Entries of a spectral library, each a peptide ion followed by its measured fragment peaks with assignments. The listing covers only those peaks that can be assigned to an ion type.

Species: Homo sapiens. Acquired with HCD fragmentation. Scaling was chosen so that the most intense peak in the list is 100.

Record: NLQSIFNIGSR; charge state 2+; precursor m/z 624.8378
101.071 ... 33 "imm Q"
120.081 ... 14 "imm F"
173.128 ... 12 "SI-CO internal"
175.119 ... 15 "y1"
183.112 ... 18 "SI-H2O internal"
198.086 ... 7 "QS-H2O internal"
200.139 ... 100 "a2"
201.123 ... 11 "SI internal"
216.097 ... 6 "QS internal"
228.133 ... 33 "b2"
242.149 ... 6 "LQ internal"
319.171 ... 18 "y3"
339.164 ... 7 "b3-NH3"
356.191 ... 18 "b3"
425.215 ... 7 "b4-H2O"
432.255 ... 9 "y4"
443.223 ... 5 "b4"
502.269 ... 19 "y9-H2O++"
546.299 ... 16 "y5"
693.365 ... 47 "y6"
789.425 ... 39 "y7-NH3"
806.450 ... 17 "y7"
893.481 ... 56 "y8"
1021.539 ... 34 "y9"
Probability: 99%

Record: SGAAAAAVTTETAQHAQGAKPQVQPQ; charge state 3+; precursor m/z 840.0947
143.082 ... 4 "AA internal"
145.061 ... 12 "b2"
147.077 ... 14 "y1"
198.088 ... 5 "b3-H2O"
200.103 ... 4 "AQ internal"
214.119 ... 13 "AAA internal"
216.099 ... 52 "b3"
226.119 ... 9 "y2-H2O"
244.130 ... 100 "y2"
259.140 ... 9 "a4"
269.126 ... 11 "b4-H2O"
285.156 ... 10 "AAAA internal"
287.136 ... 38 "b4"
325.188 ... 8 "PQV internal"
330.177 ... 10 "a5"
340.163 ... 27 "b5-H2O"
354.178 ... 11 "y3-H2O"
358.173 ... 41 "b5"
372.187 ... 4 "y3"
401.214 ... 12 "a6"
411.200 ... 23 "b6-H2O"
429.211 ... 29 "b6"
453.246 ... 15 "y4-H2O"
482.236 ... 17 "b7-H2O"
500.247 ... 32 "b7"
599.315 ... 10 "b8"
644.844 ... 8 "y12++"
696.369 ... 22 "y6"
824.467 ... 5 "y7"
859.440 ... 4 "y16++"
909.961 ... 13 "y17++"
952.515 ... 5 "y9"
960.483 ... 38 "b21++"
1010.017 ... 29 "y19++"
1045.538 ... 38 "y20++"
1081.060 ... 25 "y21++"
1081.557 ... 43 "y21++ M+1"
1116.576 ... 29 "y22++"
1151.617 ... 9 "y11"
1288.677 ... 5 "y12"
Probability: 99%

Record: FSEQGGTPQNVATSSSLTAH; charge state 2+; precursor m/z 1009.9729
156.076 ... 22 "y1"
207.112 ... 5 "a2"
217.081 ... 5 "SE internal"
217.097 ... 5 "b2-H2O"
226.118 ... 7 "PQ internal"
227.113 ... 10 "y2"
235.105 ... 4 "b2"
240.097 ... 7 "EQ-H2O internal"
258.108 ... 7 "EQ internal"
327.129 ... 8 "SEQ-H2O internal"
328.161 ... 15 "y3"
340.161 ... 9 "PQN internal"
344.156 ... 6 "QGGT internal"
345.141 ... 6 "SEQ internal"
346.140 ... 10 "b3-H2O"
364.151 ... 6 "b3"
439.228 ... 9 "PQNV internal"
441.246 ... 3 "y4"
474.200 ... 5 "b4-H2O"
492.210 ... 6 "b4"
510.264 ... 5 "y5-H2O"
528.278 ... 5 "y5"
615.307 ... 13 "y6"
656.828 ... 9 "y13++"
689.284 ... 18 "b7-H2O"
702.342 ... 15 "y7"
707.291 ... 9 "b7"
803.386 ... 23 "y8"
856.415 ... 3 "y9-H2O"
874.422 ... 51 "y9"
973.485 ... 18 "y10"
1000.970 ... 4 "p-H2O++"
1001.469 ... 6 "p-NH3++"
1087.529 ... 16 "y11"
1128.513 ... 4 "b11-NH3"
1294.630 ... 12 "y13-H2O"
1312.643 ... 100 "y13"
1413.687 ... 6 "y14"
1470.728 ... 8 "y15"
1510.711 ... 6 "y16-NH3"
1527.736 ... 17 "y16"
Probability: 99%

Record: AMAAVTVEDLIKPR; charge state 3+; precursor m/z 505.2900
115.088 ... 6 "AA-CO internal"
143.083 ... 9 "AA internal"
143.119 ... 18 "AV-CO internal"
171.114 ... 4 "AV internal"
173.130 ... 44 "VT-CO internal"
175.092 ... 94 "a2"
175.120 ... 17 "y1"
183.114 ... 5 "VT-H2O internal"
201.125 ... 30 "VT internal"
203.087 ... 70 "b2"
229.121 ... 4 "VE internal"
242.152 ... 10 "AAV internal"
272.175 ... 50 "y2"
274.124 ... 45 "b3"
343.199 ... 9 "AAVT internal"
345.163 ... 10 "b4"
400.270 ... 48 "y3"
435.761 ... 9 "y7++"
485.293 ... 35 "y8++"
513.354 ... 35 "y4"
535.819 ... 53 "y9++"
585.354 ... 44 "y10++"
620.873 ... 30 "y11++"
626.443 ... 40 "y5"
656.394 ... 55 "y12++"
741.466 ... 51 "y6"
870.511 ... 100 "y7"
969.586 ... 43 "y8"
1070.627 ... 70 "y9"
Probability: 99%